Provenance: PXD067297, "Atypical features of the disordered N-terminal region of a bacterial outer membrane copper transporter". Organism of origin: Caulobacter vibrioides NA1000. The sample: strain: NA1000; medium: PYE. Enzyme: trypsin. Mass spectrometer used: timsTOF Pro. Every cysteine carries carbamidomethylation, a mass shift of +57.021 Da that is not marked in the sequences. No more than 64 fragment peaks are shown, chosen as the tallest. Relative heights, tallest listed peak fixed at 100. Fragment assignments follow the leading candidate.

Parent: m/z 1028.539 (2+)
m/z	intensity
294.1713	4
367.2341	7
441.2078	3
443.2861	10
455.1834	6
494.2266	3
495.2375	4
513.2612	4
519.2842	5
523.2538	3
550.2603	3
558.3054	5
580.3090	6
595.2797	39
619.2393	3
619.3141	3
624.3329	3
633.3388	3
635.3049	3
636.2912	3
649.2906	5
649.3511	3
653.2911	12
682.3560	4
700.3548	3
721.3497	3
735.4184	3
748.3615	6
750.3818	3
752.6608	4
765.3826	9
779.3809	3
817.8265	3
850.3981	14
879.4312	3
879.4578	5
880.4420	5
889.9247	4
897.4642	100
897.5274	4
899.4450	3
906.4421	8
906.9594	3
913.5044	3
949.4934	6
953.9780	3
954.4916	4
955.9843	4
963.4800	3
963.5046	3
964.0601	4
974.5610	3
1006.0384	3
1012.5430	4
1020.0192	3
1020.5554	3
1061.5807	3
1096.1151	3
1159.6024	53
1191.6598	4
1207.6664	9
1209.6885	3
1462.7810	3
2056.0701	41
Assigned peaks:
  443.2861 y4
  558.3054 y5
  897.4642 y8
  494.2266 b5
  595.2797 b6
  779.3809 b8
  850.3981 b9
  1159.6024 b12
  580.3090 b12++
  906.4421 b18++
  879.4578 y8-H2O
  880.4420 y8-NH3
  953.9780 b19-H2O++
  954.4916 b19-NH3++
  1020.0192 precursor-NH3++
  2056.0701 precursor
  455.1834 PQND internal
Suggested sequence: ADHAVTPSAPLVPQNDPTLL
Posterior probability: 90%
Next best: -
Bond coverage: 8 of 19
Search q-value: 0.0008
Protein: Alanine--tRNA ligase (alaS, Q9A5C1)
Specificity: one end was not made by the enzyme
Order taken from the database: A1-V5, P7-S8, P10-V12, P13-N15, P17-T18